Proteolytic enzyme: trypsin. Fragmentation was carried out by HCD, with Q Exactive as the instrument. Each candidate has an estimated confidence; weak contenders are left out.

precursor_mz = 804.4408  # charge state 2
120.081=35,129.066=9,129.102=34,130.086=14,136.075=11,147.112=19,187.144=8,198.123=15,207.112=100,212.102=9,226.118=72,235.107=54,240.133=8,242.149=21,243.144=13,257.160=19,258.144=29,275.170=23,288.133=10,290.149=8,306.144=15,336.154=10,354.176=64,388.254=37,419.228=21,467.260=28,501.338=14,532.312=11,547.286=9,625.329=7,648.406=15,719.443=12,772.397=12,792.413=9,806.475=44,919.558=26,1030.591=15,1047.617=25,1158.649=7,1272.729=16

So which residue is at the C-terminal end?
That is lysine (K).

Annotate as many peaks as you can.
{"147.112": "y1 +K", "275.170": "y2 +Q", "388.254": "y3 +L", "501.338": "y4 +I", "648.406": "y5 +F", "719.443": "y6 +A", "806.475": "y7 +S", "919.558": "y8 +I", "1047.617": "y9 +Q", "1272.729": "y11 +PQ", "235.107": "b2 +SF", "336.154": "b3 +T", "129.102": "y1-18", "130.086": "y1-17", "257.160": "y2-18", "258.144": "y2-17", "1030.591": "y9-17", "1158.649": "y10-17", "207.112": "a2", "198.123": "int. PQ-28", "226.118": "int. PQ", "242.149": "int. QI", "288.133": "int. SAF-18", "306.144": "int. SAF", "354.176": "int. PQQ", "419.228": "int. ISAF", "467.260": "int. PQQI", "625.329": "int. PQQISA", "120.081": "imm(F)"}

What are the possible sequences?
SFTPQQISAFILQK
Posterior probability: 99%

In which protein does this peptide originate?
Chaperone protein DnaK (hsp70, Q1Q6N6, Kuenenia stuttgartiensis), residues 89 to 102.

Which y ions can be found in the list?
y1, y2, y3, y4, y5, y6, y7, y8, y9 and y11.